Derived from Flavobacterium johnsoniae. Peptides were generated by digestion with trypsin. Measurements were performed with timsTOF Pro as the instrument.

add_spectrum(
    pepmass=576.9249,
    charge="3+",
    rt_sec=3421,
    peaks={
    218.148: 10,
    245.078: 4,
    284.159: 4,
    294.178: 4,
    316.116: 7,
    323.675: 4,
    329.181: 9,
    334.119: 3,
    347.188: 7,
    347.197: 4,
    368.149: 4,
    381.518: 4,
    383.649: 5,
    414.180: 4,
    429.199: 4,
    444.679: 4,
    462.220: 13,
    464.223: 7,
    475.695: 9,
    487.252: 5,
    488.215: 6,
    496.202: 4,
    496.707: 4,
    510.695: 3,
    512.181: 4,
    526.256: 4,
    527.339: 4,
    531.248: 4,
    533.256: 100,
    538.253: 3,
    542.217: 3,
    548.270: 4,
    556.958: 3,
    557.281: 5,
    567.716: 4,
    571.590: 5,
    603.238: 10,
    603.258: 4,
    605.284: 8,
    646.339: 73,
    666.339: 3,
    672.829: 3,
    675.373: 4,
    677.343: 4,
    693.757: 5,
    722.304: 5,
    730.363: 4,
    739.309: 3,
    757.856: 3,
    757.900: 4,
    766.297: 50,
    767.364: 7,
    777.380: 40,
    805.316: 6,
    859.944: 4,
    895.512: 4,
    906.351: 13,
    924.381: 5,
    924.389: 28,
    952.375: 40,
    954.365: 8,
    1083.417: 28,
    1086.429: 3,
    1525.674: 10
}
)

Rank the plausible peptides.
DSERDYWMIADEAK (confidence 99%)

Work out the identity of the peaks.
218.148 -> y2+ | 245.078 -> internal DE | 316.116 -> internal ADE | 323.675 -> y6++ | 329.181 -> y3-H2O+ | 347.188 -> y3+ | 383.649 -> b6++ | 429.199 -> internal IADE | 462.220 -> y4+ | 488.215 -> b4+ | 533.256 -> y5+ | 542.217 -> b8++ | 603.238 -> b5+ | 646.339 -> y6+ | 766.297 -> b6+ | 777.380 -> y7+ | 924.381 -> a7+ | 952.375 -> b7+ | 1083.417 -> b8+

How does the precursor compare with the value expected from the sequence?
The calculated value is m/z 576.9226, and the resulting error is +3.9 ppm.

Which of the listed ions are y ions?
y2, y3, y4, y5, y6 and y7.